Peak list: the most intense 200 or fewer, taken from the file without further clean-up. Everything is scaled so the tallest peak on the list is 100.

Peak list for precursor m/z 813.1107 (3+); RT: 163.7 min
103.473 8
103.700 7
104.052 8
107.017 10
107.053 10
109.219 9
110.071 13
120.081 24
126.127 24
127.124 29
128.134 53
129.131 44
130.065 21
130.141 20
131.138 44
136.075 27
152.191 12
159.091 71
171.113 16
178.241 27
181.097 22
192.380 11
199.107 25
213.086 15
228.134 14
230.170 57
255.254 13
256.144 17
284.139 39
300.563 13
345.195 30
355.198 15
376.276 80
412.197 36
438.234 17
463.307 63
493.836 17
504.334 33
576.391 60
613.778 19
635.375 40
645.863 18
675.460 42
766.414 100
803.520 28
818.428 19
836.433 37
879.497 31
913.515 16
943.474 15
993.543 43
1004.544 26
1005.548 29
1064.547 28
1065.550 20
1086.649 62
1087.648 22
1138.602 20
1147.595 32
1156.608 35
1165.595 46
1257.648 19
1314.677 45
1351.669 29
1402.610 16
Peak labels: 376.276 y(1) +K(+229.16), 463.307 y(2) +S, 576.391 y(3) +L, 675.460 y(4) +V, 803.520 y(5) +Q, 1086.649 y(7) +PW, 345.195 b(1) +(+229.16)-N(+0.98), 836.433 b(6), 1064.547 b(8) +VE, 1165.595 b(9) +T, 1351.669 b(10) +W, 818.428 b(6)-H2O, 228.134 int QV, 256.144 int WP-CO, 284.139 int WP, 412.197 int PWQ, 120.081 imm. F, 159.091 imm. W, 230.170 whole tag, 126.127 reporter, 127.124 reporter, 128.134 reporter, 129.131 reporter, 130.141 reporter, 131.138 reporter, 1065.550 b(8) iso1, 1087.648 y(7) iso1
What it could be:
1) (+229.16)-N(+0.98)SLFGSVETWPWQVLSK(+229.16) [98%]
Modified residues: a TMT 6/10/11-plex tag on the N-terminus, deamidation on N1 and a TMT 6/10/11-plex tag on K17; Chemical formula: C109[13C]8H175N23[15N]2O31; Monoisotopic mass: 2436.3095 Da; Precursor mass error: +0.3 ppm; Neutral mass: 2436.310 Da; Residues the ladder does not order: S2-S6, V7-E8, P11-W12

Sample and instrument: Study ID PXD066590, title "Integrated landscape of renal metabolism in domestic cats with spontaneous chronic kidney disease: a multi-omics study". The sample was prepared from Felis catus. The study profiles metabolic reprogramming in the kidneys of domestic cats with spontaneous chronic kidney disease, comparing healthy controls, early-stage (IRIS 1/2) and late-stage (IRIS 3/4) CKD. Renal cortex and medulla proteomes were measured with TMT 6-plex multiplexing, with pooled reference channels in every set, alongside serum metabolomics and tissue RNA-seq. Sample conditions: material: kidney medulla. Digestion: trypsin. MS used: Orbitrap Fusion Lumos.